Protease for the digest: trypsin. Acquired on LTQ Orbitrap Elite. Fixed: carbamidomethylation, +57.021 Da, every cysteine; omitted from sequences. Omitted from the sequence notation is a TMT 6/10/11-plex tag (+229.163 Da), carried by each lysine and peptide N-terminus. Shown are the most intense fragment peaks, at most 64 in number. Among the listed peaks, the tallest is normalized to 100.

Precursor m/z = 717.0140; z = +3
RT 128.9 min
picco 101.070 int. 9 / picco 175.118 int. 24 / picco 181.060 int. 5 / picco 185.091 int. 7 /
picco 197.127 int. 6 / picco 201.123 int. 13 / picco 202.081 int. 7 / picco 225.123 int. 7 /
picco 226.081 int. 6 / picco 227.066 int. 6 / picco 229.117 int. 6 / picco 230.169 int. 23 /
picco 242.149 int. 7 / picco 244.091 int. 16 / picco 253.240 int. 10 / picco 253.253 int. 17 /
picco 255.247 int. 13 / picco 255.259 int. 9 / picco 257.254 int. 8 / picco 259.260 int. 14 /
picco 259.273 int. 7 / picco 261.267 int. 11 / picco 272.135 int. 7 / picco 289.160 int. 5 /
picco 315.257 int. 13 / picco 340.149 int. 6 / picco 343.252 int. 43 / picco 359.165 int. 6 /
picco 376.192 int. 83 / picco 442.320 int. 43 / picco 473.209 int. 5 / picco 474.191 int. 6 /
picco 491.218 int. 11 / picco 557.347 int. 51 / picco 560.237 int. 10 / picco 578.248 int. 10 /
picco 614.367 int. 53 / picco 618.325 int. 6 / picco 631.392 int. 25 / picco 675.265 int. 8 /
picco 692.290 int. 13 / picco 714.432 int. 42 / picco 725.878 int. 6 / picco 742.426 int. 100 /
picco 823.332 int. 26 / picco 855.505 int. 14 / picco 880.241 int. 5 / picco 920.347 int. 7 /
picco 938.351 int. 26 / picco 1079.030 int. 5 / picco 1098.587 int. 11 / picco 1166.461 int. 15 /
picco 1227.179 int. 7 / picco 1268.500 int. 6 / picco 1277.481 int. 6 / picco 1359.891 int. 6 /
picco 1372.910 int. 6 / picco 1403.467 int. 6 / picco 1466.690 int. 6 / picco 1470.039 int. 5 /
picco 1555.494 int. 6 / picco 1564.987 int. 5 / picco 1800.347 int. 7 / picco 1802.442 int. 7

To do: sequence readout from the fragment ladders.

The precursor's neutral mass is 2148.020 Da, given m/z 717.0140 and charge 3+.

In the y series, reading runs from the C-terminus and begins at water plus a proton (19.018):
y1 175.118: +156.100 = R
y2 289.160: +114.042 = N
y3 376.192: +87.032 = S
y4 491.218: +115.026 = tentatively D
y5 578.248: +87.030 = S
y6 692.290: +114.042 = N
y7 823.332: +131.042 = M
y8 938.351: +115.019 = D
y10 1166.461: +228.110 = a gap that may be D + L/I, or E + V, or M + P (this step gives no order)
Delta mass, final y ion to intact peptide (MH+): 982.57 = unidentified residues

b ladder from the N-terminus, baseline proton = 1.007:
b1 343.252: +342.245 = L/I with the terminal +229.16
b2 442.320: +99.068 = V
b3 557.347: +115.027 = tentatively D
b4 614.367: +57.020 = G
b5 742.426: +128.059 = Q
b6 855.505: +113.079 = L/I
b8 1098.587: +243.082 = a gap that may be D + Q, or E + N, or G + W (this step gives no order)

Across the two ladders, b 855.505 to the complement of y 1166.461: 128.07 = Q
Across the two ladders, b 1098.587 to the complement of y 1166.461: 115.01 = D
Across the two ladders, b 1098.587 to the complement of y 938.351: 113.10 = L/I

So far the sequence reads LV[gap 115.027]GQLQDLDMNS[gap 115.026]SNR, with masses in place of the unread parts. Leu and Ile weigh the same, so both are written L.

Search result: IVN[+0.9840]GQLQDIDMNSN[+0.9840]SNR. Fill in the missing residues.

115.027 Da is N[+0.9840], whose residues add up to 115.027.
115.026 Da is N[+0.9840], whose residues add up to 115.027.
Total: 2148.032 Da calculated, 2148.020 Da from the precursor.

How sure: near certain, 99%
Ion assignments: 101.070 -> immonium Q, 175.118 -> y1, 201.123 -> internal DI-CO, 202.081 -> internal NS, 229.117 -> internal DI, 230.169 -> cleaved tag, 242.149 -> internal QL, 244.091 -> internal QD, 272.135 -> y2-NH3, 289.160 -> y2, 315.257 -> a1, 343.252 -> b1, 359.165 -> y3-NH3, 376.192 -> y3, 442.320 -> b2, 473.209 -> y4-H2O, 474.191 -> y4-NH3, 491.218 -> y4, 557.347 -> b3, 560.237 -> y5-H2O, 578.248 -> y5, 614.367 -> b4, 675.265 -> y6-NH3, 692.290 -> y6, 714.432 -> a5, 742.426 -> b5, 823.332 -> y7, 855.505 -> b6, 920.347 -> y8-H2O, 938.351 -> y8, 1098.587 -> b8, 1166.461 -> y10